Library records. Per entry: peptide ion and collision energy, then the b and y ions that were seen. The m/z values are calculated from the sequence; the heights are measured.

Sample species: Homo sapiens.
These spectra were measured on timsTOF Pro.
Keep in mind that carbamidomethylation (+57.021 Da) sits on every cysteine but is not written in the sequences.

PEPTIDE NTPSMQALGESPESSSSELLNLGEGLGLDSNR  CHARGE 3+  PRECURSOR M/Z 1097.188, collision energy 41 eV
376.194 : 37 y3
491.221 : 83 y4
531.223 : 56 b5
604.305 : 36 y5
661.326 : 59 y6
730.319 : 58 b7
735.899 : 61 y14 2+
774.410 : 86 y7
831.432 : 100 y8
843.403 : 33 b8
843.936 : 28 y16 2+
900.424 : 5 b9
960.474 : 47 y9
1017.496 : 44 y10
1029.467 : 37 b10
1087.532 : 32 y21 2+
1116.499 : 36 b11
1130.580 : 39 y11
1131.048 : 17 y22 2+
1224.080 : 44 y24 2+
1244.623 : 37 y12

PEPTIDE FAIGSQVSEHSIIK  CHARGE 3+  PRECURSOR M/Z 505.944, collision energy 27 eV
219.113 : 42 b2
260.197 : 30 y2
332.197 : 39 b3
373.281 : 26 y3
389.218 : 31 b4
407.227 : 47 y7 2+
456.761 : 43 y8 2+
460.313 : 34 y4
520.790 : 64 y9 2+
564.306 : 51 y10 2+
572.275 : 44 b11 2+
592.817 : 19 y11 2+
597.372 : 36 y5
604.309 : 31 b6
649.359 : 16 y12 2+
684.878 : 24 y13 2+
685.359 : 20 b13 2+
703.377 : 54 b7
726.414 : 100 y6
790.409 : 25 b8
813.446 : 79 y7
912.515 : 92 y8
1040.573 : 23 y9
1127.605 : 19 y10
1184.627 : 19 y11

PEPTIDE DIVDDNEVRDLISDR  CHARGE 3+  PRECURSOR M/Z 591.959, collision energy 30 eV
229.118 : 27 b2
377.178 : 27 y3
487.275 : 35 y8 2+
603.346 : 41 y5
608.818 : 46 y10 2+
666.331 : 85 y11 2+
718.373 : 34 y6
723.845 : 74 y12 2+
773.379 : 100 y13 2+
1056.496 : 25 b9

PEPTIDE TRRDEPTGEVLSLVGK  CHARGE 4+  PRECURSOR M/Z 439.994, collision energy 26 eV
265.146 : 62 b4 2+
303.203 : 34 y3
416.287 : 42 y4
428.717 : 75 b7 2+
457.228 : 62 b8 2+
503.319 : 100 y5
521.749 : 71 b9 2+
529.284 : 52 b4
571.283 : 32 b10 2+
614.843 : 38 y12 2+
616.403 : 56 y6
658.327 : 48 b5
715.471 : 37 y7

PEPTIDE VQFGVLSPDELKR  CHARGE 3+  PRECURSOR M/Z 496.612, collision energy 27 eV
228.134 : 9 b2
303.214 : 7 y2
330.687 : 8 y5 2+
375.203 : 10 b3
379.214 : 35 y6 2+
416.298 : 19 y3
422.730 : 14 y7 2+
432.224 : 19 b4
479.272 : 18 y8 2+
528.806 : 4 y9 2+
531.293 : 16 b5
545.341 : 35 y4
557.317 : 23 y10 2+
630.851 : 23 y11 2+
644.377 : 4 b6
657.359 : 5 b12 2+
660.367 : 38 y5
694.880 : 8 y12 2+
757.420 : 100 y6
828.461 : 5 b8
844.452 : 94 y7
957.536 : 37 y8
1056.605 : 4 y9
1113.626 : 4 y10
1260.695 : 5 y11

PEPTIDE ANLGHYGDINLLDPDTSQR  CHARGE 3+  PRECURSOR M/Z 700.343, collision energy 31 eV
352.172 : 95 y6 2+
491.257 : 94 y4
528.249 : 41 b10 2+
584.791 : 69 b11 2+
698.846 : 100 b13 2+
703.337 : 82 y6
818.364 : 33 y7
828.363 : 35 b8
931.448 : 54 y8
941.448 : 37 b9
1055.490 : 42 b10
1168.575 : 29 b11

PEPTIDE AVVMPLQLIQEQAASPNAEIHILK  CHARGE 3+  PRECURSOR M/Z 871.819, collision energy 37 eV
270.181 : 62 b3
373.281 : 41 y3
401.222 : 30 b4
412.255 : 50 y7 2+
510.340 : 40 y4
517.803 : 92 y9 2+
561.319 : 52 y10 2+
623.424 : 9 y5
696.386 : 100 y13 2+
752.466 : 52 y6
823.504 : 24 y7
881.478 : 54 y16 2+
965.585 : 50 b9
1002.050 : 80 y18 2+
1034.599 : 60 y9
1107.118 : 94 y20 2+
1121.631 : 27 y10
1172.638 : 80 y21 2+
1192.668 : 29 y11
1222.686 : 40 b11